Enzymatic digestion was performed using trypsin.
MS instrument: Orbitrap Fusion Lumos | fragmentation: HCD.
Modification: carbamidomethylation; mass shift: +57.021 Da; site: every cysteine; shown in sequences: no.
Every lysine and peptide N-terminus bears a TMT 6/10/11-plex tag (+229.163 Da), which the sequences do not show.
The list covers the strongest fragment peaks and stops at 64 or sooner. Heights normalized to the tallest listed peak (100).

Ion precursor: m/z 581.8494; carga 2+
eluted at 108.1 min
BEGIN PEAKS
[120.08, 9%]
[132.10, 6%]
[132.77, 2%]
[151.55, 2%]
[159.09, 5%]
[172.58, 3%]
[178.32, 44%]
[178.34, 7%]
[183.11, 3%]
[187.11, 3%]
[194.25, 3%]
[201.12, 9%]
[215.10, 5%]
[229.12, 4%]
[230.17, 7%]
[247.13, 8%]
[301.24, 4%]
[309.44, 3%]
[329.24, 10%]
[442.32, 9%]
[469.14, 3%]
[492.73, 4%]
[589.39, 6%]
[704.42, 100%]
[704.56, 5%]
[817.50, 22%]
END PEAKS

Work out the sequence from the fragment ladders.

The precursor ion (m/z 581.8494, charge 2+) has a neutral mass of 1161.684 Da.

b series read N-terminus first; origin at a proton (1.007):
b1 329.24: +328.23 = V with the terminal +229.16
b2 442.32: +113.08 = L/I
b3 589.39: +147.07 = F
b4 704.42: +115.03 = D
b5 817.50: +113.08 = L/I
Subtract the last b ion from the whole peptide (MH+, less water): 327.18 = residues not identified by this step

Sequence with mass gaps: VLFDL(327.18 Da). Mass does not tell L from I, so L stands for either.

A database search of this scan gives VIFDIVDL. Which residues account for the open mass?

VDL weighs 327.179, for the gap of 327.18.
Calculated mass 1161.685 Da; observed 1161.684 Da.

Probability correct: 99%
Annotated peaks:
y1	132.10
y2	247.13
b1	329.24
b2	442.32
b3	589.39
b4	704.42
b5	817.50
y2-H2O	229.12
a1	301.24
int VD-CO	187.11
int VD	215.10
immonium F	120.08
cleaved tag	230.17